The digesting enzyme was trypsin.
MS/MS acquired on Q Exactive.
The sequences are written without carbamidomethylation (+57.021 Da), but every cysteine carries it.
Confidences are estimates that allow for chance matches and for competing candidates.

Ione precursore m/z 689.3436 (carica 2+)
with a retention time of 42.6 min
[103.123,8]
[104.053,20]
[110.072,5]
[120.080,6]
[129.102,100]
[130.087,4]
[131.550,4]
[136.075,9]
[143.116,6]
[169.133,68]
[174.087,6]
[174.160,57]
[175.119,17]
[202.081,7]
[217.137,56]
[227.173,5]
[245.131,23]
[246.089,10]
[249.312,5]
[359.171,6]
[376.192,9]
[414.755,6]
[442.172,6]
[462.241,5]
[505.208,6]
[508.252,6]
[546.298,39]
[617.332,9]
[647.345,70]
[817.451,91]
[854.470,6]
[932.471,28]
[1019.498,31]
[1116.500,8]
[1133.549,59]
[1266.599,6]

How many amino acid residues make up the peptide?
13 amino acid residues.

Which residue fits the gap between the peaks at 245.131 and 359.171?
The spacing of 114.040 matches asparagine (N), whose residue mass is 114.043.

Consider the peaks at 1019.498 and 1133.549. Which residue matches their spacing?
The gap is 114.051, which matches asparagine (N), residue mass 114.043.

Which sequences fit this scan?
LMNSDGLTGLSNR - 99%

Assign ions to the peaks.
immonium M = 104.05, int(NS-CO) = 174.09, y1 = 175.12, int(NS) = 202.08, a2 = 217.14, b2 = 245.13, int(MN) = 246.09, b3 = 359.17, y3 = 376.19, y5 = 546.30, y6 = 647.35, y8 = 817.45, y9 = 932.47, y10 = 1019.50, y11 = 1133.55

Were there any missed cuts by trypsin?
Zero.

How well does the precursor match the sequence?
The expected m/z is 689.3432, making the error +0.6 ppm.